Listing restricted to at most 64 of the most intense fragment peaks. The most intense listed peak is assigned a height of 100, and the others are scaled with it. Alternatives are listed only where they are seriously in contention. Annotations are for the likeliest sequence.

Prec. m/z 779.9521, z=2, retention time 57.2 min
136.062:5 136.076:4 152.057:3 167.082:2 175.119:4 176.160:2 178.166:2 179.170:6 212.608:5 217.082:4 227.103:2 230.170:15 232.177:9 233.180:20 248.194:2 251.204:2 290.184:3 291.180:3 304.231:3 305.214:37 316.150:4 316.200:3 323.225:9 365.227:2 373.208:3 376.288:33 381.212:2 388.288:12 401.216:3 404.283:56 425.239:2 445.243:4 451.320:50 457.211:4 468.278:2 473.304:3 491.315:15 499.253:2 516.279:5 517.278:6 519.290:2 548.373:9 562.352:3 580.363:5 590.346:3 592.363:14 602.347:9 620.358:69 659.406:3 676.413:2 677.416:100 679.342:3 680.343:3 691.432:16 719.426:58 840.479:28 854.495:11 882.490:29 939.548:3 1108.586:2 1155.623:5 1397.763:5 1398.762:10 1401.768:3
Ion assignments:
ion	m/z
y1 +K[TMTpro]	451.320
y2 +E	580.363
y4 +IM[Oxidation]	840.479
y5 +V	939.548
y7 +SQ[Deamidated]	1155.623
b1 +[TMTpro]-V	404.283
b2 +S	491.315
b3 +Q[Deamidated]	620.358
b4 +V	719.426
b7 +IM[Oxidation]E	1108.586
y2-H2O	562.352
b2-H2O	473.304
b3-H2O	602.347
a1	376.288
a3	592.363
a4	691.432
internal-SQ[Deamidated]	217.082
internal-SQ[Deamidated]V	316.150
tag ion	305.214
Candidate sequences:
1) [TMTpro]-VSQ[Deamidated]VIM[Oxidation]EK[TMTpro] (0.99)
Precursor mass error: -2.4 ppm | Bond coverage: 6 of 7 | Protein: PC4 and SFRS1-interacting protein (Psip1, Q99JF8)

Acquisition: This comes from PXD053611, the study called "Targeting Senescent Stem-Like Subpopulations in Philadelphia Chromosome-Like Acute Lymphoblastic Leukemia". Source organism: Mus musculus. Sample conditions: run type: fraction series; material: leukemia cells from xenograft; health: CRLF2-rearranged Ph-like B-cell acute lymphoblastic leukemia; treatment: ruxolitinib in vivo; extract: TiO2 phosphopeptide enrichment; mixed channels: ruxolitinib 0, 3, 7, 28, 56 days in two xenograft models; fraction: 19. Protease: trypsin. Peptides were fragmented with HCD and the spectra were recorded on Q Exactive HF.